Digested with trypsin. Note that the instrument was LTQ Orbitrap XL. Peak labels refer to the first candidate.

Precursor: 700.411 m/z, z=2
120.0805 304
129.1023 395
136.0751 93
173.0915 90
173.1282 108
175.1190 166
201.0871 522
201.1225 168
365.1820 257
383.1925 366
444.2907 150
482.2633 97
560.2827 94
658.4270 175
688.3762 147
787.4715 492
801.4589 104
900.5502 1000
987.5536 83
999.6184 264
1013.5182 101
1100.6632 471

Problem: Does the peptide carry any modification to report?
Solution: The answer is no.

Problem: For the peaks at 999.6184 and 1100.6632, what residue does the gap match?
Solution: The two peaks differ by 101.0448; this matches threonine (T), residue mass 101.0477.

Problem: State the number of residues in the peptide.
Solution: Peptide length = 13 residues.

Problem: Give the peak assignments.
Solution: y_8 at 900.5502 | b_2 at 201.0871 | y_7 at 787.4715 | y_10 at 1100.6632 | b_4-H2O at 383.1925 | y_9 at 999.6184 | y_6 at 658.4270 | int. VT at 201.1225 | y_1 at 175.1190 | y_4 at 444.2907 | int. VT-CO at 173.1282 | b_5-H2O at 482.2633 | a_2 at 173.0915

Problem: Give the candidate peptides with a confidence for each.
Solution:
1) EAVTVLETLGLVR: 99%

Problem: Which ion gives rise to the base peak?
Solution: The signal at m/z 900.5502 is annotated y_8: the last 8 residues (LETLGLVR), charge 1+.

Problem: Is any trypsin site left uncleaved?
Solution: None.

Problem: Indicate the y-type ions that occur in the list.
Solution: y1, y4, y6, y7, y8, y9 and y10.